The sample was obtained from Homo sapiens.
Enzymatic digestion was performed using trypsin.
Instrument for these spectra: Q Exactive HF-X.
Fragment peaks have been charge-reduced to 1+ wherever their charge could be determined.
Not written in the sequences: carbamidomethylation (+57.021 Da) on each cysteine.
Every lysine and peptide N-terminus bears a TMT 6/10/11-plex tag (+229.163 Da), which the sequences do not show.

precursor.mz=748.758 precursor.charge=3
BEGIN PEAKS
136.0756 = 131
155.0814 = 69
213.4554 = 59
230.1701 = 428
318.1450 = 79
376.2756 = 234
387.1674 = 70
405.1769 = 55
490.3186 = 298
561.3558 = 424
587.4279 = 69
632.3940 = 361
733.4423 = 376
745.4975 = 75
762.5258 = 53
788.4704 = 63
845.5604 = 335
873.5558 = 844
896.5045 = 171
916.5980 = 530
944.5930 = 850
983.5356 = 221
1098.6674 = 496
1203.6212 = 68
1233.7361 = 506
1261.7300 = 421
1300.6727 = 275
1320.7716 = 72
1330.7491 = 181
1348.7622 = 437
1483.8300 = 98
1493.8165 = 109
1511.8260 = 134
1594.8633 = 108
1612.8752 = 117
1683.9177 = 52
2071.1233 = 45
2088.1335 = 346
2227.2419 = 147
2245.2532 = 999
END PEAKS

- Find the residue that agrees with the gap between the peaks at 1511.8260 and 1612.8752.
  Gap 101.0492: threonine (T), residue mass 101.0477.

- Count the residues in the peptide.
  A total of 15 residues.

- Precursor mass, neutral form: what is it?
  In daltons, 2243.252, from (m/z − 1.00728) × 3.

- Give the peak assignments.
  376.2756  y(1)
490.3186  y(2)
561.3558  y(3)
632.3940  y(4)
733.4423  y(5)
896.5045  y(6)
983.5356  y(7)
1203.6212  y(9)
1300.6727  y(10)
587.4279  b(1)
745.4975  b(3)
873.5558  b(4)
944.5930  b(5)
1098.6674  b(7)
1261.7300  b(8)
1348.7622  b(9)
1511.8260  b(10)
1612.8752  b(11)
1683.9177  b(12)
1330.7491  b(9)-18
1493.8165  b(10)-18
1594.8633  b(11)-18
845.5604  a(4)
916.5980  a(5)
1233.7361  a(8)
1320.7716  a(9)
1483.8300  a(10)
155.0814  PG internal
318.1450  PGY internal
405.1769  PGYS internal
136.0756  imm Y
230.1701  cleaved tag

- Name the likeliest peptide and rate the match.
  KTGQAPGYSYTAANK - confident

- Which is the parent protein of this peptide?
  Cytochrome c (CYCS, P99999), residues 40 to 54.

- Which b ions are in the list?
  b1, b3, b4, b5, b7, b8, b9, b10, b11 and b12.

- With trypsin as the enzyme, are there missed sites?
  The missed-cleavage count is 1, with no cut after K1.

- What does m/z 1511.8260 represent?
  The peak at m/z 1511.8260 comes from b(10), that is, the first 10 residues (KTGQAPGYSY), charge 1+.